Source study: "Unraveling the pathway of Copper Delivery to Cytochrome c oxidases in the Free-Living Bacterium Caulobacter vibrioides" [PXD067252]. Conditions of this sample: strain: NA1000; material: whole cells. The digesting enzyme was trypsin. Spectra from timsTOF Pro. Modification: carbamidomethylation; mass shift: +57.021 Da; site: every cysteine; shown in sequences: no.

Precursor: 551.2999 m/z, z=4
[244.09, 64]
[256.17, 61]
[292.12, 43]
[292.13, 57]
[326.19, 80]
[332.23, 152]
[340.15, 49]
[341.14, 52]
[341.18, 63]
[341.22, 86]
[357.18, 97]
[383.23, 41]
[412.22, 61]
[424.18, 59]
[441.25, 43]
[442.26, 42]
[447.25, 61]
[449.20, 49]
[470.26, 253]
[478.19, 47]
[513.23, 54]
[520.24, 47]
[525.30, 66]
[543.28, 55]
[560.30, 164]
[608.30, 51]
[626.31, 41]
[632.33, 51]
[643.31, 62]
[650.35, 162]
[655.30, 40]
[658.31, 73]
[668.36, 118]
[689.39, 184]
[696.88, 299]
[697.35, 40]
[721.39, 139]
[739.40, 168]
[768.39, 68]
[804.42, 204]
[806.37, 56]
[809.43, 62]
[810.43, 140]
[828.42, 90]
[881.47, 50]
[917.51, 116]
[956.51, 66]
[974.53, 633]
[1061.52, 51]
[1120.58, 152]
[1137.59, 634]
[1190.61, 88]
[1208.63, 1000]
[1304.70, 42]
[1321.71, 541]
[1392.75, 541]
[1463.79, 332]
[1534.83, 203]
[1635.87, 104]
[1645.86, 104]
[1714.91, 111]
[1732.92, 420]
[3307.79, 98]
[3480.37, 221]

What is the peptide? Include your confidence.
IINEPTAAALAYGLDKNDGKK (very high)

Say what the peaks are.
y(3) at 332.23, y(4) at 447.25, y(6) at 689.39, y(7) at 804.42, y(8) at 917.51, y(9) at 974.53, y(10) at 1137.59, y(11) at 1208.63, y(12) at 1321.71, y(12)^3 at 441.25, y(13) at 1392.75, y(13)^2 at 696.88, y(14) at 1463.79, y(15) at 1534.83, y(16) at 1635.87, y(17) at 1732.92, b(3) at 341.22, b(4) at 470.26, b(6) at 668.36, b(7) at 739.40, b(8) at 810.43, b(9) at 881.47, y(5)-H2O at 543.28, y(9)-H2O at 956.51, y(10)-H2O^2 at 560.30, y(11)-H2O at 1190.61, y(17)-H2O at 1714.91, b(6)-H2O at 650.35, b(7)-H2O at 721.39, a(4) at 442.26, int(NE) at 244.09, int(AAL) at 256.17, int(AYG) at 292.13, int(NEP) at 341.14, int(PTAA) at 341.18, int(INE) at 357.18, int(PTAAA) at 412.22, int(YGLD) at 449.20, int(PTAAAL) at 525.30

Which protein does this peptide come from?
Chaperone protein DnaK (dnaK, P20442), residues 168 to 188.

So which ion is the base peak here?
m/z 1208.63 is y(11): the last 11 residues (AYGLDKNDGKK), charge 1+.

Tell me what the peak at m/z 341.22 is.
m/z 341.22 represents b(3), namely the first 3 residues (IIN), charge 1+.

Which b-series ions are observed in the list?
b3, b4, b6, b7, b8 and b9.